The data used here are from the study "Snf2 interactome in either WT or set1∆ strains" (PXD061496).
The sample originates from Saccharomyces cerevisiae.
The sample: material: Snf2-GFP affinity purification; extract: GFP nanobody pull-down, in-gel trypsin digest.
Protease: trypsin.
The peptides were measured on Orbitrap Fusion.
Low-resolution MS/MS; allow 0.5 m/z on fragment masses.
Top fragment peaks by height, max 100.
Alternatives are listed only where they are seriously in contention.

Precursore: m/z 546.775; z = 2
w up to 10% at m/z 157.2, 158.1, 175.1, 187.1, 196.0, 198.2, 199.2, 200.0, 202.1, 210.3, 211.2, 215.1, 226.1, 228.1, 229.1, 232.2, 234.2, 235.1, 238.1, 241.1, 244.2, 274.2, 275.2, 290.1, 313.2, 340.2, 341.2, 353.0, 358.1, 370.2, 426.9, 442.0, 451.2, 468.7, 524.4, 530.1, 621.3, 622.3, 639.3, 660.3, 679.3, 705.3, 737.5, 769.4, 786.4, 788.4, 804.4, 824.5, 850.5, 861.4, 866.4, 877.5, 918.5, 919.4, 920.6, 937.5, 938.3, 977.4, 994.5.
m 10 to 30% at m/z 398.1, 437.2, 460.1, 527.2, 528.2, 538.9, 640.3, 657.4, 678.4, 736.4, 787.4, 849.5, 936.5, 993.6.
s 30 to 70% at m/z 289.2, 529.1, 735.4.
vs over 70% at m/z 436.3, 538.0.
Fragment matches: 175.1 = y1, 232.2 = y2, 244.2 = b3, 275.2 = y5²⁺, 289.2 = y3, 340.2 = b4-H2O, 341.2 = b4-NH3, 358.1 = b4, 398.1 = b5-NH3, 436.3 = y4, 437.2 = y4 isotope, 468.7 = y9²⁺, 527.2 = b6-NH3, 538.0 = precursor-H2O²⁺, 639.3 = b7-H2O, 640.3 = b7-NH3, 657.4 = b7, 660.3 = y6-H2O, 678.4 = y6, 679.3 = y6 isotope, 735.4 = y7, 736.4 = y7 isotope, 786.4 = b8-H2O, 787.4 = b8-NH3, 788.4 = b8-NH3 isotope, 804.4 = b8, 849.5 = y8, 850.5 = y8 isotope, 919.4 = y9-NH3, 920.6 = y9-NH3 isotope, 936.5 = y9, 937.5 = y9 isotope, 993.6 = y10, 994.5 = y10 isotope
Candidate peptides:
1. VGSNGELFGGR (confidence 99%)
Mods: none | Formula: C46H73N15O16 | Calculated monoisotopic mass: 1091.5360 Da | Protein: SWI/SNF global transcription activator complex subunit SWP82 (SWP82, P43554) | Location: 100-110 | Observed mass: 1091.535 Da | Order not fixed by the main ion series: none